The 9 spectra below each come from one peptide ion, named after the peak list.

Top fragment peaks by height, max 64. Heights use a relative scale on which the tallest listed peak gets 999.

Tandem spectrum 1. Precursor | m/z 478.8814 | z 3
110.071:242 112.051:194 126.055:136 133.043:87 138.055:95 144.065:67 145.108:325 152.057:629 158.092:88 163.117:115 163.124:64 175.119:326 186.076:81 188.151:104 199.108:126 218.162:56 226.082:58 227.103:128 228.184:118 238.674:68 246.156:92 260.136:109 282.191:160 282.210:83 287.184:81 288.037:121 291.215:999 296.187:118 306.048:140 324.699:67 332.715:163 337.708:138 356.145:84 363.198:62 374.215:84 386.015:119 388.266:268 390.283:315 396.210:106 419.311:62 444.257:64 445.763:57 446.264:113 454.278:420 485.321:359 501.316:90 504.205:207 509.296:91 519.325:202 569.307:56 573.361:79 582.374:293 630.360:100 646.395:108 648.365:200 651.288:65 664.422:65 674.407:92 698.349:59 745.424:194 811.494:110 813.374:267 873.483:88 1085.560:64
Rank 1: (itraq4)-HGGIC(cam)DC(cam)QTSR (90%)
Precursor error: -2.6 ppm
Protein: Mitochondrial-processing peptidase subunit alpha (Pmpca, Q9DC61)
Protein positions: 135-145
Species: Mus musculus
Measured neutral mass: 1433.622 Da
Residues whose order the peaks leave open: H1-G3, C5-D6, C7-Q8, T9-S10
Fragment ions: {"Imm-H": 110.07, "Imm-C(cam)": 133.04, "intact tag": 145.11, "y1-NH3+": 158.09, "y1+": 175.12, "y3+": 363.20, "b3+": 396.21, "b4+": 509.30, "y5+": 651.29}

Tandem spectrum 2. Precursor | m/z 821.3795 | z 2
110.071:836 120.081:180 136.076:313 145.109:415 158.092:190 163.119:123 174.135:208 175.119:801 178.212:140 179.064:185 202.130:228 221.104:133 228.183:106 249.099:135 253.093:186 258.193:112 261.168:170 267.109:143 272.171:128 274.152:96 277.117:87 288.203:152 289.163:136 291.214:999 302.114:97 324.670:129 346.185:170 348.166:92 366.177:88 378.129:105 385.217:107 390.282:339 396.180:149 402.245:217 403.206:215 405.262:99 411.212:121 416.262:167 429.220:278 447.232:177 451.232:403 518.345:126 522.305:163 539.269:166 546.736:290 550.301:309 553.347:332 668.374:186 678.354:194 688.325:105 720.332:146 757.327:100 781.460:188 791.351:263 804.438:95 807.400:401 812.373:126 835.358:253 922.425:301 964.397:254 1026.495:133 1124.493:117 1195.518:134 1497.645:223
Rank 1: (itraq4)-GSGTASDDEFENLR (99%)
Precursor error: +2.7 ppm
Protein: E3 ubiquitin-protein ligase HUWE1 (Huwe1, Q7TMY8)
Protein positions: 1902-1915
Species: Mus musculus
Measured neutral mass: 1640.744 Da
Residues whose order the peaks leave open: S6-D7, F10-E11
Fragment ions: {"Imm-F": 120.08, "intact tag": 145.11, "y1-NH3+": 158.09, "a1+": 174.14, "y1+": 175.12, "b1+": 202.13, "a2+": 261.17, "y2+": 288.20, "b2+": 289.16, "b3+": 346.19, "y3-NH3+": 385.22, "y3+": 402.25, "b4-H2O+": 429.22, "b4+": 447.23, "y5+": 678.35, "b7+": 720.33, "y6+": 807.40, "precursor-H2O++": 812.37, "b8+": 835.36, "y7+": 922.43, "b9+": 964.40, "y9+": 1124.49, "y10+": 1195.52}

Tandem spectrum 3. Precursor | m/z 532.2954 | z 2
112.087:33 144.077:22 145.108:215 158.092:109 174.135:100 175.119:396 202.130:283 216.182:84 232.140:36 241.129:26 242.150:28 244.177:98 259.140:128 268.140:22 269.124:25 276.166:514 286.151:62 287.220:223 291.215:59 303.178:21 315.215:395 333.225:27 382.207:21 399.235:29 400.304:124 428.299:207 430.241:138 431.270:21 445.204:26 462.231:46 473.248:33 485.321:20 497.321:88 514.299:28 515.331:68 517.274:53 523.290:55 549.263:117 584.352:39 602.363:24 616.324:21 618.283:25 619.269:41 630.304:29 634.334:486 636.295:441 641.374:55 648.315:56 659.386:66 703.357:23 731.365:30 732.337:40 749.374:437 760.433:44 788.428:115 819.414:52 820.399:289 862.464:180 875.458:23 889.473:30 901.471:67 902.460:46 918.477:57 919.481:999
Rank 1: (itraq4)-GLLSSGETR (99%)
Precursor error: -2.7 ppm
Protein: Ciliary microtubule-associated protein 2 (Cimap2, A2AVQ5)
Protein positions: 143-151
Species: Mus musculus
Measured neutral mass: 1062.576 Da
Residues whose order the peaks leave open: none
Fragment ions: {"Imm-R-NH3": 112.09, "intact tag": 145.11, "y1-NH3+": 158.09, "a1+": 174.14, "y1+": 175.12, "b1+": 202.13, "y2-NH3+": 259.14, "y2+": 276.17, "a2+": 287.22, "b2+": 315.22, "a3+": 400.30, "b3+": 428.30, "y4-NH3+": 445.20, "y4+": 462.23, "b4-H2O+": 497.32, "b4+": 515.33, "precursor-H2O++": 523.29, "y5+": 549.26, "b5-H2O+": 584.35, "b5+": 602.36, "y6-H2O+": 618.28, "y6-NH3+": 619.27, "y6+": 636.30, "b6-H2O+": 641.37, "b6+": 659.39, "y7-H2O+": 731.37, "y7+": 749.37, "a7+": 760.43, "b7+": 788.43, "y8+": 862.46, "b8+": 889.47}

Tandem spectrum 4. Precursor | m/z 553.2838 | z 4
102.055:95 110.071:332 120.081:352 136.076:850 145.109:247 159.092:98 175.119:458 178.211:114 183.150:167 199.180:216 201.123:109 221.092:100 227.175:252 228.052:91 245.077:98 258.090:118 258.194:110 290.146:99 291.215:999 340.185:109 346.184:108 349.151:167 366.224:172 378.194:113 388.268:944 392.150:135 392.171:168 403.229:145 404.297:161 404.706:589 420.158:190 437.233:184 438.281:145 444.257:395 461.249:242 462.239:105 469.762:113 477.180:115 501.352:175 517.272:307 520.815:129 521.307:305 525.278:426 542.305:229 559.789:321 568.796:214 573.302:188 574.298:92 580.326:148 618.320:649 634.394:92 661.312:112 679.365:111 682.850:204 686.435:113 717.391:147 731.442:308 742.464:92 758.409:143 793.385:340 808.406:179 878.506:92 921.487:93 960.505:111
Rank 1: (itraq4)-SNPVHEIQSLDEVTNLDR (99%)
Precursor error: -1.6 ppm
Protein: Endoplasmic reticulum resident protein 44 (Erp44, Q9D1Q6)
Protein positions: 141-158
Species: Mus musculus
Measured neutral mass: 2209.106 Da
Residues whose order the peaks leave open: S1-N2, P3-V4, L10-D11
Fragment ions: {"Imm-E": 102.06, "Imm-H": 110.07, "intact tag": 145.11, "y1+": 175.12, "y2+": 290.15, "b5++": 340.19, "b2+": 346.18, "y3+": 403.23, "b6++": 404.71, "b7++": 461.25, "y4+": 517.27, "b8++": 525.28, "b4+": 542.31, "b9-H2O++": 559.79, "b9++": 568.80, "y5+": 618.32, "b5+": 679.37, "b11++": 682.85, "y6+": 717.39, "b6+": 808.41, "b7+": 921.49}

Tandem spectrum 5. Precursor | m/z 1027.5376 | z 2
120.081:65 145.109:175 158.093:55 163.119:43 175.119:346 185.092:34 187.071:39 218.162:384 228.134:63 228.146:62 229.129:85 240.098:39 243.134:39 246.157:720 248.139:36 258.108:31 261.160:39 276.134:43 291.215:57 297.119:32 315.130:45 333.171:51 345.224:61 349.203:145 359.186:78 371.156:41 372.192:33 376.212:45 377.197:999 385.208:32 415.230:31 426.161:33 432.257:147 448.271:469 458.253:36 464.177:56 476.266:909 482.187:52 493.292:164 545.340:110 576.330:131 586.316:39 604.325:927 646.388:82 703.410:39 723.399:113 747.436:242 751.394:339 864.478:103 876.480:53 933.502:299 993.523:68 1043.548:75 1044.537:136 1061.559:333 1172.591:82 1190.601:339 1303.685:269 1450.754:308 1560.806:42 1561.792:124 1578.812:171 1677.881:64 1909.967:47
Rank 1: (itraq4)-TMVQFLEQGETTLSVAR (99%)
Precursor error: -1.4 ppm
Protein: Oxaloacetate tautomerase Fahd2a, mitochondrial (Fahd2a, Q3TC72)
Protein positions: 65-81
Species: Mus musculus
Measured neutral mass: 2053.061 Da
Residues whose order the peaks leave open: V15-A16
Fragment ions: {"Imm-F": 120.08, "intact tag": 145.11, "y1-NH3+": 158.09, "y1+": 175.12, "int. GE": 187.07, "a1+": 218.16, "int. VQ": 228.13, "y2-H2O+": 228.15, "y2-NH3+": 229.13, "int. EQ-H2O": 240.10, "int. LE": 243.13, "b1+": 246.16, "int. QF-CO": 248.14, "int. EQ": 258.11, "int. FL": 261.16, "int. QF": 276.13, "int. EQG-H2O": 297.12, "int. EQG": 315.13, "y3+": 345.22, "a2+": 349.20, "b2-H2O+": 359.19, "b2+": 377.20, "y4-NH3+": 415.23, "y4+": 432.26, "a3+": 448.27, "b3-H2O+": 458.25, "b3+": 476.27, "y5+": 545.34, "a4+": 576.33, "b4-H2O+": 586.32, "b4+": 604.33, "y6+": 646.39, "a5+": 723.40, "y7+": 747.44, "b5+": 751.39, "b6+": 864.48, "y8+": 876.48, "y9+": 933.50, "b7+": 993.52, "y10-H2O+": 1043.55, "y10-NH3+": 1044.54, "y10+": 1061.56, "y11-H2O+": 1172.59, "y11+": 1190.60, "y12+": 1303.69, "y13+": 1450.75, "y14-H2O+": 1560.81, "y14-NH3+": 1561.79, "y14+": 1578.81, "y15+": 1677.88}

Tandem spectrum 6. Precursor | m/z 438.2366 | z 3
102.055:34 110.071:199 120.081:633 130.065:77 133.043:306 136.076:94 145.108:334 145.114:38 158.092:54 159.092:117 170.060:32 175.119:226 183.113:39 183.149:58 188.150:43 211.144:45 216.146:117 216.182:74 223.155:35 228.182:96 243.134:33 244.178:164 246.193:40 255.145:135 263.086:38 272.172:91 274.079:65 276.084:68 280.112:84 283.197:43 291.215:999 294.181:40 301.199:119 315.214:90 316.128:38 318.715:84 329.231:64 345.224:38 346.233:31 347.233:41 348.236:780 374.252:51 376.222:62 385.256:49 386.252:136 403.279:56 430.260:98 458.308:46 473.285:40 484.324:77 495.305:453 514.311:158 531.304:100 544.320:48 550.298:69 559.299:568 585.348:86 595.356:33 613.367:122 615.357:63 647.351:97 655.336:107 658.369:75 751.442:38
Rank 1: (itraq4)-VWEVC(cam)FGK(itraq4) (99%)
Precursor error: -0.7 ppm
Protein: Transducin beta-like protein 2 (Tbl2, Q9R099)
Protein positions: 251-258
Species: Mus musculus
Measured neutral mass: 1311.688 Da
Residues whose order the peaks leave open: none
Fragment ions: {"Imm-E": 102.06, "Imm-F": 120.08, "Imm-C(cam)": 133.04, "intact tag": 145.11, "Imm-W": 159.09, "a1+": 216.18, "b1+": 244.18, "y1+": 291.22, "int. WE": 316.13, "y2+": 348.24, "b2+": 430.26, "y3+": 495.31, "a3+": 531.30, "b3+": 559.30, "y4+": 655.34, "b4+": 658.37}

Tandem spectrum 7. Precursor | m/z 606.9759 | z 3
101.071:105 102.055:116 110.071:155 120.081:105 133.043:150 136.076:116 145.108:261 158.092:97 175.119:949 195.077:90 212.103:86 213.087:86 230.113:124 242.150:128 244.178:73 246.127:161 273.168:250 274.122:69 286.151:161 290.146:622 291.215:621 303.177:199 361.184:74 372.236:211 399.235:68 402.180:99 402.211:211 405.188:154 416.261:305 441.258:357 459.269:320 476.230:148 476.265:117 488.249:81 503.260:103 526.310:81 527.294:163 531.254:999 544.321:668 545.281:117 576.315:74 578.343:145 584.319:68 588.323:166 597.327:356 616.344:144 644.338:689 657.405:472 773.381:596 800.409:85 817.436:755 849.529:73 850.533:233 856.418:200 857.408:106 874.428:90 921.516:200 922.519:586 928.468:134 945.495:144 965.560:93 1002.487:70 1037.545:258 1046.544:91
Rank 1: (itraq4)-QEELETQC(cam)IQLQR (99%)
Precursor error: -0.3 ppm
Protein: UBX domain-containing protein 11 (Ubxn11, Q9D572)
Protein positions: 124-136
Species: Mus musculus
Measured neutral mass: 1817.906 Da
Residues whose order the peaks leave open: none
Fragment ions: {"Imm-Q": 101.07, "Imm-E": 102.06, "Imm-C(cam)": 133.04, "intact tag": 145.11, "y1-NH3+": 158.09, "y1+": 175.12, "int. TQ-H2O": 212.10, "int. TQ": 230.11, "int. IQ": 242.15, "int. C(cam)I-CO": 246.13, "b1+": 273.17, "int. C(cam)I": 274.12, "y2-NH3+": 286.15, "y2+": 303.18, "y3-NH3+": 399.24, "int. QC(cam)I": 402.18, "b2+": 402.21, "y3+": 416.26, "a3+": 503.26, "y4-H2O+": 526.31, "y4-NH3+": 527.29, "b3+": 531.25, "y4+": 544.32, "a4+": 616.34, "b4+": 644.34, "y5+": 657.41, "b5+": 773.38, "y6-NH3+": 800.41, "y6+": 817.44, "b6-H2O+": 856.42, "b6-NH3+": 857.41, "b6+": 874.43, "y7-NH3+": 928.47, "y7+": 945.50, "b7+": 1002.49, "y8+": 1046.54}

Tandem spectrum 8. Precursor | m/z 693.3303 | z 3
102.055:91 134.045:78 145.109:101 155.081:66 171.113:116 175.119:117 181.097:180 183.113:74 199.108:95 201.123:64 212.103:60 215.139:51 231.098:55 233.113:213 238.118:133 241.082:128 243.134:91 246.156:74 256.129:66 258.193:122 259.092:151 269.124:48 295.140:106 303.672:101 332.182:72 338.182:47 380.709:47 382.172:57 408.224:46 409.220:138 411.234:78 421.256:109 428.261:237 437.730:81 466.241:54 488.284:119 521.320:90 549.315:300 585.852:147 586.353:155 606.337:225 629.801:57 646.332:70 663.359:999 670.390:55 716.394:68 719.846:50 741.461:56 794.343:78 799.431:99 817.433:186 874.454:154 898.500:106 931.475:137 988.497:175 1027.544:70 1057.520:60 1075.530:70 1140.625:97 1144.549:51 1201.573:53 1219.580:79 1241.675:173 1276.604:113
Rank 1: (itraq4)-LYQGGPGGGGSSGGPTIEEVD (99%)
Precursor error: -1.5 ppm
Protein: Heat shock-related 70 kDa protein 2 (Hspa2, P17156)
Protein positions: 613-633
Species: Mus musculus
Measured neutral mass: 2076.969 Da
Residues whose order the peaks leave open: P6-G7, S12-G13, P15-E19
Fragment ions: {"Imm-E": 102.06, "y1+": 134.05, "intact tag": 145.11, "int. GP": 155.08, "int. PT-CO": 171.11, "int. PT-H2O": 181.10, "int. PT": 199.11, "int. GGP": 212.10, "int. TI": 215.14, "int. EE-CO": 231.10, "y2+": 233.11, "int. GPT-H2O": 238.12, "int. EE-H2O": 241.08, "int. IE": 243.13, "int. GPT": 256.13, "b1+": 258.19, "int. EE": 259.09, "int. GGPG": 269.12, "b2+": 421.26, "a3+": 521.32, "b3+": 549.32, "b4+": 606.34, "b5-NH3+": 646.33, "b5+": 663.36, "b7+": 817.43, "b8+": 874.45, "b9+": 931.48, "b10+": 988.50, "b11-H2O+": 1057.52, "b11+": 1075.53, "b12-H2O+": 1144.55, "b13-H2O+": 1201.57, "b13+": 1219.58, "b14+": 1276.60}

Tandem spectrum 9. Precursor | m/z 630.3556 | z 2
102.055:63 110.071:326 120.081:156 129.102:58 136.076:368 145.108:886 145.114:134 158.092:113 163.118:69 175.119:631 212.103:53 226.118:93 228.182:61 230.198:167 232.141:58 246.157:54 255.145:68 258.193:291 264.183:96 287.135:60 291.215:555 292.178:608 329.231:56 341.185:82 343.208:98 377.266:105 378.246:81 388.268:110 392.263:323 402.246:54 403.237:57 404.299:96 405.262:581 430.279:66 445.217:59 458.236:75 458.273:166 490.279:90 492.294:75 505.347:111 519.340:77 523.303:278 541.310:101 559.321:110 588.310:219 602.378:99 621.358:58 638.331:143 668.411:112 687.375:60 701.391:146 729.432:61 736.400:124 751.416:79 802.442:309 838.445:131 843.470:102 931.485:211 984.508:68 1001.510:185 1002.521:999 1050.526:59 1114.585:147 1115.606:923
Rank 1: (itraq4)-IAETLGNIER (99%)
Precursor error: -2.9 ppm
Protein: Cdc42-interacting protein 4 (Trip10, Q8CJ53)
Protein positions: 447-456
Species: Mus musculus
Measured neutral mass: 1258.697 Da
Residues whose order the peaks leave open: I8-E9
Fragment ions: {"Imm-E": 102.06, "intact tag": 145.11, "y1-NH3+": 158.09, "y1+": 175.12, "a1+": 230.20, "b1+": 258.19, "y2-NH3+": 287.14, "b2+": 329.23, "a3+": 430.28, "b3+": 458.27, "b4-H2O+": 541.31, "b4+": 559.32, "y5+": 588.31, "precursor-H2O++": 621.36, "y6+": 701.39, "b6+": 729.43, "y7+": 802.44, "b7+": 843.47, "y8+": 931.49, "y9-H2O+": 984.51, "y9+": 1002.52}

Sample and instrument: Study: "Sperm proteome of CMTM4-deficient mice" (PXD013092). Species: Mus musculus. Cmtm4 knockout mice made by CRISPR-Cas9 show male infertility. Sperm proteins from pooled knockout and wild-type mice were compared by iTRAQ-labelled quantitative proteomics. Sample details: material: sperm; itraq mix: Cmtm4 knockout and wild type. Digested with trypsin. The experiment used Q Exactive as its mass spectrometer.